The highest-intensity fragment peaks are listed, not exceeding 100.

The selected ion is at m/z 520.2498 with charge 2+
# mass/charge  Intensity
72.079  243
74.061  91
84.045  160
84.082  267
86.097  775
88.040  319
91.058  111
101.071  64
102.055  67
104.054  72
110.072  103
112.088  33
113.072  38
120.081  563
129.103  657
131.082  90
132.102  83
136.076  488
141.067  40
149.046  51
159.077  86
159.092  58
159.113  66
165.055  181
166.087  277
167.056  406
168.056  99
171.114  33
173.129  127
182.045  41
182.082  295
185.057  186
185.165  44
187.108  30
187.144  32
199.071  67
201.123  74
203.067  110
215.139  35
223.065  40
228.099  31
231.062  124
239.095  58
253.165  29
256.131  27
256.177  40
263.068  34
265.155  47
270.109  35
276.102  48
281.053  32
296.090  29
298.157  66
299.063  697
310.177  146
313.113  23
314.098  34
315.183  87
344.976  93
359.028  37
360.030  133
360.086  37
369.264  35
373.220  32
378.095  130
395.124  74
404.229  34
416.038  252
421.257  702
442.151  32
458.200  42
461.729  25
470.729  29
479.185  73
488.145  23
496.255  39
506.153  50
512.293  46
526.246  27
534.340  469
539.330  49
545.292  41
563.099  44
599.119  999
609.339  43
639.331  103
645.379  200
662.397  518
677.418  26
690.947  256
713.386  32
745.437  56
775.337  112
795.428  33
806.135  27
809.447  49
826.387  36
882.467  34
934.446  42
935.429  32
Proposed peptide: DDM[Oxidation]QIRVF
Assignment confidence: 0.99
Formula: C44H70N12O15S; Monoisotopic mass: 1038.4804 Da; Precursor mass error: +4.4 ppm; Intensity explained: 39%; Backbone bonds with an ion: 6 of 7; Protein: Coatomer subunit beta' (COPB2, P35606); Species: Homo sapiens; Order not shown by the fragments: none
Labelled peaks: 166.087 is y1 | 265.155 is y2 | 421.257 is y3 | 534.340 is y4 | 662.397 is y5 | 809.447 is y6 | 231.062 is b2 | 378.095 is b3 | 506.153 is b4 | 775.337 is b6 | 404.229 is y3-NH3 | 645.379 is y5-NH3 | 745.437 is y6-CH4SO | 314.098 is b3-CH4SO | 360.086 is b3-H2O | 488.145 is b4-H2O | 88.040 is a1 | 203.067 is a2 | 369.264 is IRV internal | 72.079 is imm. V | 84.045 is imm. Q-NH3 | 86.097 is imm. L/I | 101.071 is imm. Q | 104.054 is imm. M | 112.088 is imm. R-NH3 | 120.081 is imm. F

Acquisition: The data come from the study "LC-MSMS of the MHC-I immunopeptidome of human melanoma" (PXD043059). The sample was sourced from Homo sapiens. Which protease was used? None; the peptides were measured undigested. The data come from orbitrap.